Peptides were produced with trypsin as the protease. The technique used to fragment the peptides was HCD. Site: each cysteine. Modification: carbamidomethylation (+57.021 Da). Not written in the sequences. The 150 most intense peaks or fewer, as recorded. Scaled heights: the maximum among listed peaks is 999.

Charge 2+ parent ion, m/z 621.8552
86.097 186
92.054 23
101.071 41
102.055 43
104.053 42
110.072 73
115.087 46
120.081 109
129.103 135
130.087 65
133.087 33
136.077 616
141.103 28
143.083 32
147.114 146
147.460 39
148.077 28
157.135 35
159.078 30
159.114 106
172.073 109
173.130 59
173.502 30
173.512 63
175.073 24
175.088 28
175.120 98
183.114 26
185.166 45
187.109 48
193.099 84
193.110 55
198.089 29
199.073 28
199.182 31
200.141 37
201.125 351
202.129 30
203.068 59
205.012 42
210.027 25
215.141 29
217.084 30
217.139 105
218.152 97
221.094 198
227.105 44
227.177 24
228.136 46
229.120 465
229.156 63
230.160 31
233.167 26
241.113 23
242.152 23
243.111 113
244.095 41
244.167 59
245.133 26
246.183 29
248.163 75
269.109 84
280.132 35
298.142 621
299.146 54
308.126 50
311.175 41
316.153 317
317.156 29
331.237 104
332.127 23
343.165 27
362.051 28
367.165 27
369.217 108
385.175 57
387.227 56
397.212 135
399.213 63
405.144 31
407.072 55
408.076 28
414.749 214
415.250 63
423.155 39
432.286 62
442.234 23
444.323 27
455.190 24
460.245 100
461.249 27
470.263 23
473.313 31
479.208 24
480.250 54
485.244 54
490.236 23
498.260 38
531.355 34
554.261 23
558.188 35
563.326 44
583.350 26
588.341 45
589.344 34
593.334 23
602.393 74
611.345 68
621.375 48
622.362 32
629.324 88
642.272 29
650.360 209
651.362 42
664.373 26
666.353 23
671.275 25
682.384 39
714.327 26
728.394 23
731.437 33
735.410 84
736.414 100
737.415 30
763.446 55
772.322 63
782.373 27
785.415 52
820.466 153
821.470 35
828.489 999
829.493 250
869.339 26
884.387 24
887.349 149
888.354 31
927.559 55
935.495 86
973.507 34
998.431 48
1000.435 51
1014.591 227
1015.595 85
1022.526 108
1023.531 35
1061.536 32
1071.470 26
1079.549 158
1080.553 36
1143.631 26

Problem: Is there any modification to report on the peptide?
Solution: Nope.

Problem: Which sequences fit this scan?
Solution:
* VESVPEASILAK (very high, 99%)

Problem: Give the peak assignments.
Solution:
m/z 86.097: imm. L/I
m/z 102.055: imm. E
m/z 129.103: y1-H2O
m/z 130.087: y1-NH3
m/z 147.114: y1
m/z 159.078: internal AS
m/z 159.114: internal SV-CO
m/z 187.109: internal SV
m/z 199.073: internal ES-H2O
m/z 199.182: internal IL-CO
m/z 200.141: y2-H2O
m/z 201.125: a2
m/z 202.129: a2 iso1
m/z 217.084: internal ES
m/z 218.152: y2
m/z 227.105: internal PE
m/z 227.177: internal IL
m/z 229.120: b2
m/z 298.142: b3-H2O
m/z 299.146: b3-H2O iso1
m/z 316.153: b3
m/z 317.156: b3 iso1
m/z 331.237: y3
m/z 385.175: internal PEAS
m/z 397.212: b4-H2O
m/z 414.749: y8 2+
m/z 415.250: y8 2+ iso1
m/z 444.323: y4
m/z 498.260: internal PEASI
m/z 531.355: y5
m/z 602.393: y6
m/z 611.345: internal PEASIL
m/z 731.437: y7
m/z 828.489: y8
m/z 829.493: y8 iso1
m/z 927.559: y9
m/z 1014.591: y10
m/z 1015.595: y10 iso1
m/z 1143.631: y11

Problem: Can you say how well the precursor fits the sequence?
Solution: The calculated m/z comes out at 621.8506, for an error of +7.3 ppm.

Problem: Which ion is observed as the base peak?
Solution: m/z 828.489 is due to y8, that is, the last 8 residues (PEASILAK), charge 1+.

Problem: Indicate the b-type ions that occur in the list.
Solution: b2 and b3.